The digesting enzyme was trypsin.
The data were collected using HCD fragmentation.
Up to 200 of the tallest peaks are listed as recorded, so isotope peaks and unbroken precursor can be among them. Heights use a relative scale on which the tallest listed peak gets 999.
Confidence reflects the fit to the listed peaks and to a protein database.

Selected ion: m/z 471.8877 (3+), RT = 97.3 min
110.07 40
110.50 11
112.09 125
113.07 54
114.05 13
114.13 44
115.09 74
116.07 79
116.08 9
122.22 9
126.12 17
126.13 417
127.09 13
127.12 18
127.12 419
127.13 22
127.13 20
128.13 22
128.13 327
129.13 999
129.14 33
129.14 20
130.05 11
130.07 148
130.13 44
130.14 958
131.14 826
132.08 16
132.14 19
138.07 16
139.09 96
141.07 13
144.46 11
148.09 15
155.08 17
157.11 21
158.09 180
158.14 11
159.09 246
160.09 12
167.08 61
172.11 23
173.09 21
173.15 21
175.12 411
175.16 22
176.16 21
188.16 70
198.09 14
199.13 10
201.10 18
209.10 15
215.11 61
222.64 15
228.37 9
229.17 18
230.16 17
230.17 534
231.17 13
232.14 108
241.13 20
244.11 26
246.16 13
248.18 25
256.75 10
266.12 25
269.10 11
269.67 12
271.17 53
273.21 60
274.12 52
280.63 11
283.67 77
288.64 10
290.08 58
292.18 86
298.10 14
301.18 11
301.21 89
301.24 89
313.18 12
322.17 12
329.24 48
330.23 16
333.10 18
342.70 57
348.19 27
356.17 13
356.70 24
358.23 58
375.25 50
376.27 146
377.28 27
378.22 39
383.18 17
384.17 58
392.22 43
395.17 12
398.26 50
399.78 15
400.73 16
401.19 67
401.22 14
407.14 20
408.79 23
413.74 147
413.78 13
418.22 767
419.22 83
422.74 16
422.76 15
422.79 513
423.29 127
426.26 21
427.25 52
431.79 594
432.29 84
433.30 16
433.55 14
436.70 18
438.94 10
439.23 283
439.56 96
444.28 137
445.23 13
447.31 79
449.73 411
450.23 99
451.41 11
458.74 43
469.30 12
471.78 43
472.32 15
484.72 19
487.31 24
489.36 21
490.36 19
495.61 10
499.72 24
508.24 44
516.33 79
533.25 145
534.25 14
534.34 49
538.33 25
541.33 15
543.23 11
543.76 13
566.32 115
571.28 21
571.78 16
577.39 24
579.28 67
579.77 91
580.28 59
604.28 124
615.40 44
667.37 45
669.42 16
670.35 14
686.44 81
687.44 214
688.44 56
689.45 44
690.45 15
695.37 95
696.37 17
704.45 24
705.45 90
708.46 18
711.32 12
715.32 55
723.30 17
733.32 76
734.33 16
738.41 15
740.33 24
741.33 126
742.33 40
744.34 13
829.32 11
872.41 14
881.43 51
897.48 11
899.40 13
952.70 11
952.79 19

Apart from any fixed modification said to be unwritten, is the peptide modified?
Yes, the peptide has a TMT 6/10/11-plex tag on the N-terminus and phosphorylation on S3.

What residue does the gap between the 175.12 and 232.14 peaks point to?
Peak-to-peak difference 57.02; matches glycine (G), residue mass 57.02.

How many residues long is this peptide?
10 amino acid residues.

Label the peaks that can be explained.
y1	175.12
y2	232.14
y3	418.22
y4	533.25
y5	604.28
y6	733.32
b1	301.21
b2	358.23
y1-H2O	157.11
y1-NH3	158.09
y2-NH3	215.11
y3-NH3	401.19
y3-NH3(2+)	201.10
y6-H2O	715.32
y7-NH3	872.41
y7-NH3(2+)	436.70
y9-H3PO4(2+)	508.24
b3-H3PO4	427.25
b4-H3PO4(2+)	292.18
b5-H3PO4(2+)	356.70
b6-H3PO4(2+)	392.22
b7-H3PO4(2+)	449.73
b9-H3PO4(2+)	571.28
a1	273.21
a2	330.23
precursor-H3PO4(3+)	439.23
immonium R-NH3	112.09
immonium W	159.09
cleaved tag	230.17
reporter ion	126.12
reporter ion	126.13
reporter ion	127.12
reporter ion	127.12
reporter ion	127.13
reporter ion	127.13
reporter ion	128.13
reporter ion	128.13
reporter ion	129.13
reporter ion	129.14
reporter ion	129.14
reporter ion	130.13
reporter ion	130.14
reporter ion	131.14
reporter ion+i	132.14
immonium W+i	160.09
cleaved tag+i	231.17
y3+i	419.22
precursor-H3PO4(3+)+i	439.56
b7-H3PO4(2+)+i	450.23
y4+i	534.25
y6+i	734.33

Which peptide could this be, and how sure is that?
- [TMT6plex]-AGS[Phospho]READWGR (prob. 99%)

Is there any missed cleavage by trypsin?
The chain stayed uncut after R4, which makes 1.

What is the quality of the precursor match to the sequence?
The calculated m/z comes out at 471.8873, for an error of +0.8 ppm.

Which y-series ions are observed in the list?
y1, y2, y3, y4, y5 and y6.

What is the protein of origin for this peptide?
MI domain-containing protein (CHLRE_17g696250v5, A0A2K3CNL9), residues 990 to 999.